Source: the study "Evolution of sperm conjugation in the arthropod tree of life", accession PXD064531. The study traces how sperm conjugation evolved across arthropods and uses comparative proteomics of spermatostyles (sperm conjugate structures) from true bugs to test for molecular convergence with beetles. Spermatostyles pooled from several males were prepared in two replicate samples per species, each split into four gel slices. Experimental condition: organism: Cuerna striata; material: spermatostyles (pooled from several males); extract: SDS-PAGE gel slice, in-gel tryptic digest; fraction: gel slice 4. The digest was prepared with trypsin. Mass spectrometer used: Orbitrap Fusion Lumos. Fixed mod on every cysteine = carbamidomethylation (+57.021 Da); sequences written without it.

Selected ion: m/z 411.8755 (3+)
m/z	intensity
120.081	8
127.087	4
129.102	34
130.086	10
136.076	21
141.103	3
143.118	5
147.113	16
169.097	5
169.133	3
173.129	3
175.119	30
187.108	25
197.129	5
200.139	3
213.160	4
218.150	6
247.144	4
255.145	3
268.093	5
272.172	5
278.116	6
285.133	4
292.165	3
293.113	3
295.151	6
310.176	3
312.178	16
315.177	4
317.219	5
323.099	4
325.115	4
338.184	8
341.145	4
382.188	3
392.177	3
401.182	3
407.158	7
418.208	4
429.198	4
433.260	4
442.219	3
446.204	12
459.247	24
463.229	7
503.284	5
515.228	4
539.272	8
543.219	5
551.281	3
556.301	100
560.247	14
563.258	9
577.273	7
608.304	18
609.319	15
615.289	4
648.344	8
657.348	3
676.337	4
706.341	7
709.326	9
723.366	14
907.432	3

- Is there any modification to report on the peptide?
  No, none.

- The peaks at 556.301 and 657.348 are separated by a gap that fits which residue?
  The separation is 101.047, consistent with threonine (T) at residue mass 101.048.

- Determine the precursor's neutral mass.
  It is 1232.605 Da, since (m/z − 1.00728) × 3 gives that value.

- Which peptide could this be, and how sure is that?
  1) KYGNNTPFHR (0.99)

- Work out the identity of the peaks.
  175.119  y1
312.178  y2
459.247  y3
556.301  y4
657.348  y5
292.165  b2
463.229  b4
577.273  b5
295.151  y2-NH3
442.219  y3-NH3
539.272  y4-NH3
446.204  b4-NH3
560.247  b5-NH3
285.133  int. FH
382.188  int. PFH
120.081  immonium F
136.076  immonium Y

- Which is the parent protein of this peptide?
  Peptidyl-prolyl cis-trans isomerase (g.21923, A0A1B6FR39, Cuerna arida), residues 74 to 83.

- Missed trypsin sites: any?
  The count is 1, after K1.